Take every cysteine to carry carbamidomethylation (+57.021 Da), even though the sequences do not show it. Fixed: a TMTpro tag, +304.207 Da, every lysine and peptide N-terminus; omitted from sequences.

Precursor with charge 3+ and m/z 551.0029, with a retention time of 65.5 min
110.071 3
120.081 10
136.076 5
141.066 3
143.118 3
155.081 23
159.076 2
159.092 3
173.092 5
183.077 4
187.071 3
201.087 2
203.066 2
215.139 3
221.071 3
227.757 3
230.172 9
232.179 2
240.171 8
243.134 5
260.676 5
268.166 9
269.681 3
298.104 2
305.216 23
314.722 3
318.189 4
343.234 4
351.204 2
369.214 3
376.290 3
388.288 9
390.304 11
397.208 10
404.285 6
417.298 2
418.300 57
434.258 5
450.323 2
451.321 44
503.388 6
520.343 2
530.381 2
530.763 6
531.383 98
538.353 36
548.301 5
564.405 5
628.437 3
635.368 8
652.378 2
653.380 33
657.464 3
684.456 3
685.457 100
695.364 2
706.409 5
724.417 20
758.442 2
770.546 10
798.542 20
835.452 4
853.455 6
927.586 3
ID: LLPGLEADSK [high, 99%]
Molecular formula: C62[13C]14H129N13[15N]4O22
Calculated mass: 1649.9849 Da
Mass error: +1.2 ppm
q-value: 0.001
Species: Homo sapiens
What each peak is:
110.071 3 n/a
120.081 10 n/a
136.076 5 n/a
141.066 3 n/a
143.118 3 n/a
155.081 23 int. PG
159.076 2 int. AD-CO
159.092 3 n/a
173.092 5 int. EA-CO
183.077 4 int. EA-H2O
187.071 3 int. AD
201.087 2 int. EA
203.066 2 int. DS
215.139 3 int. LE-CO
221.071 3 n/a
227.757 3 n/a
230.172 9 n/a
232.179 2 n/a
240.171 8 n/a
243.134 5 int. LE
260.676 5 y2-H2O^2
268.166 9 int. LPG
269.681 3 y2^2
298.104 2 n/a
305.216 23 cleaved tag
314.722 3 n/a
318.189 4 y3-H2O^2
343.234 4 n/a
351.204 2 n/a
369.214 3 n/a
376.290 3 n/a
388.288 9 n/a
390.304 11 a1
397.208 10 int. PGLE
404.285 6 n/a
417.298 2 n/a
418.300 57 b1
434.258 5 n/a
450.323 2 n/a
451.321 44 y1
503.388 6 a2
520.343 2 y2-H2O
530.381 2 n/a
530.763 6 n/a
531.383 98 b2
538.353 36 y2
548.301 5 n/a
564.405 5 n/a
628.437 3 b3
635.368 8 y3-H2O
652.378 2 n/a
653.380 33 y3
657.464 3 a4
684.456 3 n/a
685.457 100 b4
695.364 2 n/a
706.409 5 y4-H2O
724.417 20 y4
758.442 2 n/a
770.546 10 a5
798.542 20 b5
835.452 4 y5-H2O
853.455 6 y5
927.586 3 b6

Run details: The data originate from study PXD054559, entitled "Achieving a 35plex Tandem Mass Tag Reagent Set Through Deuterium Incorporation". This sample is of Homo sapiens origin. Sample details: material: cells. Enzyme used for proteolysis: trypsin. The experiment used HCD for fragmentation.